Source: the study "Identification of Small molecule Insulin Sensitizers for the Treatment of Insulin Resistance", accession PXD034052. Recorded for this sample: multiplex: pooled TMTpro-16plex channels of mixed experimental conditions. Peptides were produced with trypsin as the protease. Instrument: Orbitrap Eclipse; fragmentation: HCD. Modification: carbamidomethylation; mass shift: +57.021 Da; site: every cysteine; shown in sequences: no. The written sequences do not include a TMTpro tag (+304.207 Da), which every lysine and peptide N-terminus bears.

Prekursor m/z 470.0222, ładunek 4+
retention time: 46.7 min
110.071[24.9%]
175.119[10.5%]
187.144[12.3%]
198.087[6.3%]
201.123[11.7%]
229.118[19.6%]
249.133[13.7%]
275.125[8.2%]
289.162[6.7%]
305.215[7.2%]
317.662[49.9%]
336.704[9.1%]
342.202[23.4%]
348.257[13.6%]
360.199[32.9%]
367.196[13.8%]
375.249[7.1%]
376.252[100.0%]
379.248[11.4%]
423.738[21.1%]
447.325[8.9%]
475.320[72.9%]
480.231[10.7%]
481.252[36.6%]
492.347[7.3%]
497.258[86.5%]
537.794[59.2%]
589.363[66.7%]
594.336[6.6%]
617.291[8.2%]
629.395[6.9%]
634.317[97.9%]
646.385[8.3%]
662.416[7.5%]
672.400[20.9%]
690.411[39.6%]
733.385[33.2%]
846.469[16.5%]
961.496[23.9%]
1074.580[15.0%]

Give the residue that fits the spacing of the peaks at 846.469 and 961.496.
The gap amounts to 115.027; the matching residue is aspartate (D) at residue mass 115.027.

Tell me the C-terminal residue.
It is arginine (R).

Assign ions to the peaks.
175.119  y1
289.162  y2
360.199  y3
497.258  y4
249.133  y4^2
634.317  y5
317.662  y5^2
733.385  y6
367.196  y6^2
846.469  y7
423.738  y7^2
961.496  y8
481.252  y8^2
1074.580  y9
537.794  y9^2
594.336  y10^2
376.252  b1
475.320  b2
589.363  b3
690.411  b4
480.231  y4-17
617.291  y5-17
672.400  b4-18
348.257  a1
447.325  a2
662.416  a4
201.123  int(LD-28)
229.118  int(LD)
275.125  int(HH)
342.202  int(ILD)
110.071  Imm-H
305.215  cleaved tag

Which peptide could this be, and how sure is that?
1) AVNTILDLVHHANR (99%)

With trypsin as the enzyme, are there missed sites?
Count: 0.

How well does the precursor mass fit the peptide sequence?
Against the calculated m/z of 470.0224, the error is -0.4 ppm.

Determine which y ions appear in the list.
y1, y2, y3, y4, y5, y6, y7, y8, y9 and y10.